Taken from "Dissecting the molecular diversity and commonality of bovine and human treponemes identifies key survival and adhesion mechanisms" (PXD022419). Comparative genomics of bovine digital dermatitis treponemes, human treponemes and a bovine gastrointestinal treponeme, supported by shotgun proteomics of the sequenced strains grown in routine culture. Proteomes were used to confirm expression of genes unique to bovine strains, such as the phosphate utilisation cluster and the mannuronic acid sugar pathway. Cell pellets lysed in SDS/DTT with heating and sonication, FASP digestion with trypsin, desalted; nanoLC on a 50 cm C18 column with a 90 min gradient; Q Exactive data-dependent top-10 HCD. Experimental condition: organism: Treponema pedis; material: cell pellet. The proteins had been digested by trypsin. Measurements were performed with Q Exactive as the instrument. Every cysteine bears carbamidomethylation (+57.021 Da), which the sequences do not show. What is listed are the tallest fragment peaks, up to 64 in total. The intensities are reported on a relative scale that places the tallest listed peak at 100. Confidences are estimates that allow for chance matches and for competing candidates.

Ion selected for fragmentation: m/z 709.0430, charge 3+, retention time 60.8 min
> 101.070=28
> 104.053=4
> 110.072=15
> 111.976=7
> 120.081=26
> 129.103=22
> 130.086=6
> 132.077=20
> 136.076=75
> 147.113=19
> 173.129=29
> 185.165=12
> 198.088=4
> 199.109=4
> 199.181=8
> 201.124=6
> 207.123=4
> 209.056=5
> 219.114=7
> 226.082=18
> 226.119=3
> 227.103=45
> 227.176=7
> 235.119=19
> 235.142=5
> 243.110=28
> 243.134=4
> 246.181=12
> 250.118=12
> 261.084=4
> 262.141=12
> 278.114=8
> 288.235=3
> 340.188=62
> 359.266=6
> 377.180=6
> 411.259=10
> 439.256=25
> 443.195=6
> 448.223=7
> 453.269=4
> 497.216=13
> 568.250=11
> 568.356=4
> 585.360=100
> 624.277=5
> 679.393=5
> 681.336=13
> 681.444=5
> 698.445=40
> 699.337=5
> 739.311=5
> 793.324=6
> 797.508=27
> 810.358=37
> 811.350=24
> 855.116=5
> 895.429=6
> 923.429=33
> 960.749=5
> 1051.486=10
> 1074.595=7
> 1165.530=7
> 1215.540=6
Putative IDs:
1. NQPHFDALQNYVIPELVK (prob. 0.99)
Modified residues: none | Theoretical neutral mass: 2124.1004 Da | Share of listed intensity explained: 77% | Cleavages seen: 13 of 17 | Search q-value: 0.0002 | Protein match: protein-glutamate O-methyltransferase (cheR, S6A8K1)
Peak identities: 147.113 is y1 +K, 246.181 is y2 +V, 359.266 is y3 +L, 585.360 is y5 +PE, 698.445 is y6 +I, 797.508 is y7 +V, 243.110 is b2 +NQ, 624.277 is b5 +PHF, 739.311 is b6 +D, 810.358 is b7 +A, 923.429 is b8 +L, 1051.486 is b9 +Q, 1165.530 is b10 +N, 129.103 is y1-H2O, 130.086 is y1-NH3, 226.082 is b2-NH3, 793.324 is b7-NH3, 199.109 is int PE-CO, 207.123 is int PH-CO, 226.119 is int QP, 227.103 is int PE, 235.119 is int PH, 243.134 is int EL, 250.118 is int NY-CO, 278.114 is int NY, 340.188 is int IPE, 377.180 is int NYV, 439.256 is int VIPE, 453.269 is int IPEL, 497.216 is int PHFD, 568.250 is int PHFDA, 681.336 is int PHFDAL, 101.070 is imm(Q), 110.072 is imm(H), 120.081 is imm(F), 136.076 is imm(Y)